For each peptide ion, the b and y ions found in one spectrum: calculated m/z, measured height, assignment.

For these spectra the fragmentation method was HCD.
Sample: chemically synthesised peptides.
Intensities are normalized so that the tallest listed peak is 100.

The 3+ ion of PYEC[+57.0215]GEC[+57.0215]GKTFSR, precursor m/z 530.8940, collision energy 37
175.119, 53 = y1
261.123, 61 = b2
262.151, 23 = y2
390.166, 10 = b3
409.219, 39 = y3
428.211, 37 = y7²⁺
510.267, 100 = y4
521.243, 22 = y9²⁺
601.258, 76 = y10²⁺
638.362, 18 = y5
665.779, 33 = y11²⁺
695.383, 68 = y6
747.311, 41 = y12²⁺
855.414, 66 = y7
984.457, 20 = y8
1041.478, 71 = y9
1201.509, 35 = y10

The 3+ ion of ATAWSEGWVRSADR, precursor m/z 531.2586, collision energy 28
173.092, 14 = b2
175.119, 6 = y1
181.095, 3 = y3²⁺
244.129, 1 = b3
302.662, 1 = y5²⁺
352.196, 1 = y6²⁺
361.183, 1 = y3
430.208, 2 = b4
445.236, 1 = y7²⁺
448.215, 1 = y4
473.746, 11 = y8²⁺
517.241, 1 = b5
538.268, 12 = y9²⁺
572.780, 2 = b10²⁺
581.784, 85 = y10²⁺
651.815, 1 = b12²⁺
674.823, 82 = y11²⁺
709.328, 1 = b13²⁺
710.342, 100 = y12²⁺
760.866, 6 = y13²⁺
988.452, 1 = b9

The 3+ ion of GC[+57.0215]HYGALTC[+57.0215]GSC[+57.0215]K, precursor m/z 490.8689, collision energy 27
147.113, 7 = y1
218.059, 4 = b2
306.117, 30 = y5²⁺
307.143, 10 = y2
323.624, 3 = b6²⁺
355.118, 9 = b3
356.641, 31 = y6²⁺
380.166, 8 = b7²⁺
394.175, 11 = y3
413.183, 8 = y7²⁺
430.690, 17 = b8²⁺
451.197, 77 = y4
510.705, 2 = b9²⁺
518.182, 7 = b4
575.203, 7 = b5
611.228, 100 = y5
646.240, 58 = b6
712.275, 69 = y6
759.324, 38 = b7
825.359, 3 = y7
860.372, 8 = b8

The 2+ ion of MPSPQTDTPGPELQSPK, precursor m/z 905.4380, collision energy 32
147.113, 8 = y1
229.101, 14 = b2
244.166, 38 = y2
316.133, 28 = b3
331.198, 27 = y3
459.256, 8 = y4
541.244, 5 = b5
572.340, 11 = y5
642.292, 3 = b6
747.875, 35 = y14²⁺
757.319, 11 = b7
791.391, 3 = y15²⁺
798.436, 8 = y7
839.918, 9 = y16²⁺
855.457, 12 = y8
858.366, 11 = b8
952.510, 100 = y9
1012.440, 4 = b10
1053.557, 30 = y10
1168.584, 17 = y11
1238.536, 5 = b12
1269.632, 31 = y12
1351.620, 2 = b13
1397.691, 5 = y13
1494.743, 13 = y14
1566.710, 2 = b15
1581.776, 12 = y15

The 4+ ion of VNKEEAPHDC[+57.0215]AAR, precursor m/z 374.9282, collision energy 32
175.119, 26 = y1
214.119, 1 = b2
246.156, 13 = y2
317.193, 14 = y3
365.158, 72 = y6²⁺
413.685, 96 = y7²⁺
428.531, 6 = y11³⁺
449.203, 19 = y8²⁺
477.224, 56 = y4
513.725, 10 = y9²⁺
578.246, 18 = y10²⁺
592.251, 100 = y5
642.294, 3 = y11²⁺
729.310, 36 = y6
826.362, 39 = y7
897.400, 9 = y8
1026.442, 6 = y9
1155.485, 1 = y10

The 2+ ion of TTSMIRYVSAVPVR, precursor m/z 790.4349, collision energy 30
175.119, 100 = y1
203.103, 8 = b2
290.135, 9 = b3
371.240, 48 = y3
470.309, 13 = y4
534.259, 8 = b5
541.346, 7 = y5
555.784, 5 = b10²⁺
628.378, 28 = y6
645.871, 7 = y11²⁺
690.360, 15 = b6
727.446, 18 = y7
890.509, 36 = y8
1110.561, 14 = b10
1209.630, 53 = b11
1377.767, 19 = y12
1405.751, 20 = b13

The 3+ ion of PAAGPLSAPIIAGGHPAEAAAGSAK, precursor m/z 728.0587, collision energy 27
147.113, 15 = y1
169.097, 94 = b2
218.150, 8 = y2
240.134, 75 = b3
297.156, 65 = b4
305.182, 3 = y3
362.203, 10 = y4
394.208, 5 = b5
433.241, 8 = y5
436.727, 13 = y10²⁺
504.278, 6 = y6
505.257, 14 = y11²⁺
507.293, 16 = b6
533.767, 4 = y12²⁺
562.278, 9 = y13²⁺
575.315, 8 = y7
594.325, 13 = b7
597.797, 12 = y14²⁺
654.339, 13 = y15²⁺
655.864, 30 = b15²⁺
665.362, 17 = b8
759.407, 100 = y17²⁺
775.394, 9 = y9
794.926, 44 = y18²⁺
804.431, 5 = b18²⁺
838.442, 60 = y19²⁺
839.949, 9 = b19²⁺
872.447, 84 = y10
875.499, 21 = b10
894.984, 12 = y20²⁺
910.986, 3 = b21²⁺
943.510, 65 = y21²⁺
972.021, 41 = y22²⁺
1007.539, 34 = y23²⁺
1009.506, 9 = y11
1043.058, 12 = y24²⁺
1066.528, 6 = y12
1123.549, 20 = y13
1173.663, 8 = b14
1194.586, 17 = y14
1307.670, 7 = y15
1310.722, 5 = b15
1517.807, 17 = y17

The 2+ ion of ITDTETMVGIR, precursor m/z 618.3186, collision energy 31
175.119, 22 = y1
215.139, 35 = b2
345.224, 18 = y3
444.293, 14 = y4
575.333, 15 = y5
676.381, 57 = y6
805.424, 27 = y7
906.471, 43 = y8
1021.498, 100 = y9
1122.546, 48 = y10

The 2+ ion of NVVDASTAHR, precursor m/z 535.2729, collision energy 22
175.119, 6 = y1
214.119, 62 = b2
312.178, 3 = y2
313.187, 21 = b3
383.215, 3 = y3
428.214, 8 = b4
428.717, 44 = y8²⁺
478.251, 4 = y9²⁺
484.263, 6 = y4
571.295, 12 = y5
642.332, 16 = y6
757.359, 73 = y7
758.368, 19 = b8
856.427, 100 = y8
895.427, 4 = b9

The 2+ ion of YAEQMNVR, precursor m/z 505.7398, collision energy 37
175.119, 100 = y1
235.108, 31 = b2
274.187, 10 = y2
388.230, 13 = y3
519.271, 33 = y4
647.329, 49 = y5
776.372, 69 = y6
847.409, 49 = y7

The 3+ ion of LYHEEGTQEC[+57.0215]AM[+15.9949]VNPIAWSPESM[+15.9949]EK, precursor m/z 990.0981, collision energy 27
510.223, 11 = y4
645.805, 42 = y11²⁺
659.772, 23 = b11²⁺
672.299, 17 = b5
733.290, 42 = b12²⁺
736.318, 80 = y6
823.350, 84 = y7
825.879, 9 = y14²⁺
830.368, 11 = b7
839.845, 45 = b14²⁺
888.372, 23 = b15²⁺
944.914, 10 = b16²⁺
1009.430, 74 = y8
1080.467, 94 = y9
1087.469, 16 = b9
1193.551, 16 = y10
1247.500, 14 = b10
1290.604, 100 = y11
1318.537, 13 = b11
1404.646, 30 = y12
1564.641, 16 = b13
1678.684, 14 = b14

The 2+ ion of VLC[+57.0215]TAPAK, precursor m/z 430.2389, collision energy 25
147.113, 2 = y1
213.160, 24 = b2
218.150, 1 = y2
315.203, 18 = y3
324.163, 13 = y6²⁺
373.190, 4 = b3
380.705, 14 = y7²⁺
386.240, 6 = y4
474.238, 1 = b4
487.287, 18 = y5
545.275, 1 = b5
642.328, 1 = b6
647.318, 100 = y6
713.365, 1 = b7
760.402, 19 = y7